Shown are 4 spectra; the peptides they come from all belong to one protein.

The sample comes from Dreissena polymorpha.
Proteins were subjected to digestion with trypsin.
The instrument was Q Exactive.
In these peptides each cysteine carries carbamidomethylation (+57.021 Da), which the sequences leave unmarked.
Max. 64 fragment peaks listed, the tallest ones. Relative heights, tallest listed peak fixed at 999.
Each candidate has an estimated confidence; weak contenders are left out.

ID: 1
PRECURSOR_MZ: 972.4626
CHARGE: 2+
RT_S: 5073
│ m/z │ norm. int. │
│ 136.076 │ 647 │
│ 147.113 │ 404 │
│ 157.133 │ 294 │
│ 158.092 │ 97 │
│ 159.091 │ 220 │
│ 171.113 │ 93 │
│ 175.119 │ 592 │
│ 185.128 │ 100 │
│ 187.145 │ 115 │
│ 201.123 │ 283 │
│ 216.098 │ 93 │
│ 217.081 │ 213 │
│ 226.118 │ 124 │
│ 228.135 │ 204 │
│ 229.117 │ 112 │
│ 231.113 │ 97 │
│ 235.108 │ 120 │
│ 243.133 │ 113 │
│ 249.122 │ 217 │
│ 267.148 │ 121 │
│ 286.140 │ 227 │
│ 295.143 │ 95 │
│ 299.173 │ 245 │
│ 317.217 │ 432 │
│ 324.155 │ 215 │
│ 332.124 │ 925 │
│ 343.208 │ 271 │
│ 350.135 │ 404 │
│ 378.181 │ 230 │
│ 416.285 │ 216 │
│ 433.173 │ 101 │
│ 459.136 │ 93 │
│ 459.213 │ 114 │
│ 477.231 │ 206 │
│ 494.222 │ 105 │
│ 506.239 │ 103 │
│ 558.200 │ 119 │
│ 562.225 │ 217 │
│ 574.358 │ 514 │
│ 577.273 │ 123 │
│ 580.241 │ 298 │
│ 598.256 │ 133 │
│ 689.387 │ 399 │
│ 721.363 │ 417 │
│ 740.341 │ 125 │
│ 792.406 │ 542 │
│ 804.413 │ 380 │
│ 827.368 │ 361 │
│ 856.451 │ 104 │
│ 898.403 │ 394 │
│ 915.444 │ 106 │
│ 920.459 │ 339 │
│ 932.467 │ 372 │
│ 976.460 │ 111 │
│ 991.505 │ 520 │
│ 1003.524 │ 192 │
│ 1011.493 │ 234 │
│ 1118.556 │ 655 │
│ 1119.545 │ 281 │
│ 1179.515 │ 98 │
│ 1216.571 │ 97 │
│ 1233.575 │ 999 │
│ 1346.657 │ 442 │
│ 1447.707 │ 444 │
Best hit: DSFFTIDWQDDGTVGIK [0.90]
Explained peaks: 147.113 -> y(1), 159.091 -> immonium W, 171.113 -> internal GI, 201.123 -> internal TV, 229.117 -> internal ID, 231.113 -> internal FT-H2O, 235.108 -> internal SF, 249.122 -> internal FT, 267.148 -> internal FF-CO, 295.143 -> internal FF, 317.217 -> y(3), 332.124 -> b(3)-H2O, 350.135 -> b(3), 416.285 -> y(4), 574.358 -> y(6), 580.241 -> b(5)-H2O, 598.256 -> b(5), 689.387 -> y(7), 804.413 -> y(8), 915.444 -> y(9)-NH3, 932.467 -> y(9), 1118.556 -> y(10), 1233.575 -> y(11), 1346.657 -> y(12), 1447.707 -> y(13)
Probably co-isolated: DGILNDDIYCPPETSVLLASYACQAK (3+), giving 286.140 -> b(3), 506.239 -> y(4), 577.273 -> y(5), 740.341 -> y(6), 827.368 -> y(7), 1011.493 -> y(9)

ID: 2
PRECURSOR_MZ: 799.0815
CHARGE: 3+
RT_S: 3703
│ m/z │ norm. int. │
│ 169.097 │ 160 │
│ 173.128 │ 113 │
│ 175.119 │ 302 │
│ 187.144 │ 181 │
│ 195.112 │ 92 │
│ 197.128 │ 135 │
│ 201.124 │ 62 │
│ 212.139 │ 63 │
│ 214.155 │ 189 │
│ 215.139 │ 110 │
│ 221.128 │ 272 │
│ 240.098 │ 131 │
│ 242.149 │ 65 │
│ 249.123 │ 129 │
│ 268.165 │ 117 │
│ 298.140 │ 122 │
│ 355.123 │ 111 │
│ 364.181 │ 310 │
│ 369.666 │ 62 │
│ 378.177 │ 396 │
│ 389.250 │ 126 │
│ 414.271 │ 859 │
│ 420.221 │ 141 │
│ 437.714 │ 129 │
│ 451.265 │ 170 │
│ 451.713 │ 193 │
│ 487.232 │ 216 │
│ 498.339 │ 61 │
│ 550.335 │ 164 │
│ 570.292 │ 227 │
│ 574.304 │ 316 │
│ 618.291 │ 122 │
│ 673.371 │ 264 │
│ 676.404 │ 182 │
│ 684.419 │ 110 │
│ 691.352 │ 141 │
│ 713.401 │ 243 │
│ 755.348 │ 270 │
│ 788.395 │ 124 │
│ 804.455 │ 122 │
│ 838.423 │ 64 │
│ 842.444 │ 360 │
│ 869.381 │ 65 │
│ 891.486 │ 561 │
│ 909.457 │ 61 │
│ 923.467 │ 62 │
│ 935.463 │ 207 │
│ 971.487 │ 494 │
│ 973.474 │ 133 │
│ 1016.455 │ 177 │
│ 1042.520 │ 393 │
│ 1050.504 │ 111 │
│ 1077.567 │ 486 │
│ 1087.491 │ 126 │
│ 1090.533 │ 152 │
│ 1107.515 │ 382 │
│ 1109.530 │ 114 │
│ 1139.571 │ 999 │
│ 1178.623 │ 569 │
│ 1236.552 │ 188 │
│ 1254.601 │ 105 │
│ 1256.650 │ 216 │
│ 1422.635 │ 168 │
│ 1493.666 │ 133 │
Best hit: KKQIWSIEQDPAEEYVYIR [0.99]
Explained peaks: 175.119 -> y(1), 298.140 -> internal PAE, 451.265 -> y(3), 498.339 -> b(4), 550.335 -> y(4), 570.292 -> y(9)²⁺, 684.419 -> b(5), 713.401 -> y(5), 842.444 -> y(6), 923.467 -> b(15)²⁺, 971.487 -> y(7), 1042.520 -> y(8), 1139.571 -> y(9), 1254.601 -> y(10), 1256.650 -> b(10), 1493.666 -> y(12)-H2O
Probably co-isolated: KM[+15.9949]VNEHFAWEGDFDVCPGLK (3+), giving 414.271 -> y(4), 574.304 -> y(5), 618.291 -> b(5), 673.371 -> y(6), 755.348 -> b(6), 788.395 -> y(7), 935.463 -> y(8), 1107.515 -> y(10), 1236.552 -> y(11), 1422.635 -> y(12)

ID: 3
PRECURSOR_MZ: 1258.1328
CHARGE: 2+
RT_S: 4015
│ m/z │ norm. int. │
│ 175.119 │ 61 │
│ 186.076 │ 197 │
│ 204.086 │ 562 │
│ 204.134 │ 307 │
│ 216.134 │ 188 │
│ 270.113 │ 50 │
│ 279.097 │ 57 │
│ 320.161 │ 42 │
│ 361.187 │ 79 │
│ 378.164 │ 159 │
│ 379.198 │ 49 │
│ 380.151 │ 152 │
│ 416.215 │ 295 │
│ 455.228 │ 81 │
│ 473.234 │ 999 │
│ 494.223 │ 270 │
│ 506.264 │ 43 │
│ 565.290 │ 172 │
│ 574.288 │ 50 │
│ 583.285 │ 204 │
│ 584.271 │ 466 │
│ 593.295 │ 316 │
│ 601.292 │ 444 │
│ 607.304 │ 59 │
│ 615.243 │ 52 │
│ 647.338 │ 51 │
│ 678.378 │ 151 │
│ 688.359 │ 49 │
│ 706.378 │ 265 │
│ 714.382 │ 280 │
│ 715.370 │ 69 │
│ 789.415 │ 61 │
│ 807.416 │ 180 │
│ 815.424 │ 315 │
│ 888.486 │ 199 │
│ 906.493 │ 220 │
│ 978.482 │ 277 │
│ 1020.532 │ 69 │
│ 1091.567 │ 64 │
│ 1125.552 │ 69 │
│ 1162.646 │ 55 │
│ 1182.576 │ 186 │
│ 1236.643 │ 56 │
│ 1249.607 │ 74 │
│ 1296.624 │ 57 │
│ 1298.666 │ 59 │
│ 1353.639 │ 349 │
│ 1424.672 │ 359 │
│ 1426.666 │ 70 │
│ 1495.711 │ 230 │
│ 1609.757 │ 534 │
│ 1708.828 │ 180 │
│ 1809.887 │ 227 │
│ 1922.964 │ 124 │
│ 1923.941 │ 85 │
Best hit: SKYDVLTVNAAGNGFYTIQGPDGK [0.99]
Explained peaks: 204.134 -> y(2), 216.134 -> b(2), 279.097 -> internal YD, 361.187 -> b(3)-H2O, 378.164 -> internal YDV, 379.198 -> b(3), 416.215 -> y(4), 455.228 -> y(5)-H2O, 473.234 -> y(5), 494.223 -> b(4), 583.285 -> y(6)-H2O, 584.271 -> y(6)-NH3, 593.295 -> b(5), 601.292 -> y(6), 678.378 -> a(6), 688.359 -> b(6)-H2O, 706.378 -> b(6), 714.382 -> y(7), 789.415 -> b(7)-H2O, 807.416 -> b(7), 815.424 -> y(8), 888.486 -> b(8)-H2O, 906.493 -> b(8), 978.482 -> y(9), 1020.532 -> b(9), 1091.567 -> b(10), 1125.552 -> y(10), 1182.576 -> y(11), 1249.607 -> precursor-NH3²⁺, 1296.624 -> y(12), 1353.639 -> y(13), 1424.672 -> y(14), 1495.711 -> y(15), 1609.757 -> y(16), 1708.828 -> y(17), 1809.887 -> y(18), 1922.964 -> y(19)

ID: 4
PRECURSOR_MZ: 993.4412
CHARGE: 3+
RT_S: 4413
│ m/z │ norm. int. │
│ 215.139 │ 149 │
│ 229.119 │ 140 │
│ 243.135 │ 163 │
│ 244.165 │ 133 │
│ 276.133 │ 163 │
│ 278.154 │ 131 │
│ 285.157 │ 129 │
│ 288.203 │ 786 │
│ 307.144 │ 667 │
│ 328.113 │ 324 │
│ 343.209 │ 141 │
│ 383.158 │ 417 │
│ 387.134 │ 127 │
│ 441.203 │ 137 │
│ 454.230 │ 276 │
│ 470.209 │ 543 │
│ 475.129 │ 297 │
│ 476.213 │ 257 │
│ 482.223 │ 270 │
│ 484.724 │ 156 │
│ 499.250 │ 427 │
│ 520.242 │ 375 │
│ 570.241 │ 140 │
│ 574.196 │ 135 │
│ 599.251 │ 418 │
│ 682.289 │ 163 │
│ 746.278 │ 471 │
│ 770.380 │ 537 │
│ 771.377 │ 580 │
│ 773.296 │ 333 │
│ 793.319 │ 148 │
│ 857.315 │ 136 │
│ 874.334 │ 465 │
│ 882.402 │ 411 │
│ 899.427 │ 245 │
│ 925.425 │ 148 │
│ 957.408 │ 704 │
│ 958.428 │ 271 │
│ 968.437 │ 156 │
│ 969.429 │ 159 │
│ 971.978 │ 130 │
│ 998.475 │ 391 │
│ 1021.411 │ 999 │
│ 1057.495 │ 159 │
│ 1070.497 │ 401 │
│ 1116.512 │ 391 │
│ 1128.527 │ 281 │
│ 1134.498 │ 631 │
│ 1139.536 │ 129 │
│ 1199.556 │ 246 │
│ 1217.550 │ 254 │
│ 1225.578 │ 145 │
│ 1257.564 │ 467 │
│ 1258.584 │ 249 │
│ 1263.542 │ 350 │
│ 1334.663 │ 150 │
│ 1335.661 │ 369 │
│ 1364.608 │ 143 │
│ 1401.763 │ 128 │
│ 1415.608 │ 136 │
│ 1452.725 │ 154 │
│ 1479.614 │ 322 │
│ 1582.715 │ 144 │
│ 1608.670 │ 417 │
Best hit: QGVDVSANQSAAEIEDTEIFQM[+15.9949]EYCK [0.99]
Explained peaks: 215.139 -> internal EI-CO, 243.135 -> internal EI, 276.133 -> internal FQ, 285.157 -> b(3), 307.144 -> y(2), 383.158 -> b(4)-NH3, 470.209 -> y(3), 482.223 -> b(5)-NH3, 499.250 -> b(5), 599.251 -> y(4), 682.289 -> y(5)-CH4SO, 746.278 -> y(5), 771.377 -> b(8), 857.315 -> y(6)-NH3, 874.334 -> y(6), 882.402 -> b(9)-NH3, 899.427 -> b(9), 968.437 -> b(10)-H2O, 969.429 -> b(10)-NH3, 1021.411 -> y(7), 1057.495 -> b(11), 1070.497 -> y(8)-CH4SO, 1128.527 -> b(12), 1134.498 -> y(8), 1257.564 -> b(13), 1263.542 -> y(9), 1364.608 -> y(10), 1415.608 -> y(11)-CH4SO, 1479.614 -> y(11), 1608.670 -> y(12)

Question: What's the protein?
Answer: Fascin (DPMN_023724, A0A9D4LMM8).

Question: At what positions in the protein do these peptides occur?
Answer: KKQIWSIEQDPAEEYVYIR (46-64), QGVDVSANQSAAEIEDTEIFQMEYCK (275-300), DSFFTIDWQDDGTVGIK (334-350), SKYDVLTVNAAGNGFYTIQGPDGK (409-432).

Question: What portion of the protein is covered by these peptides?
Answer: Residues covered: 86; residues in the protein: 494; coverage: 17%.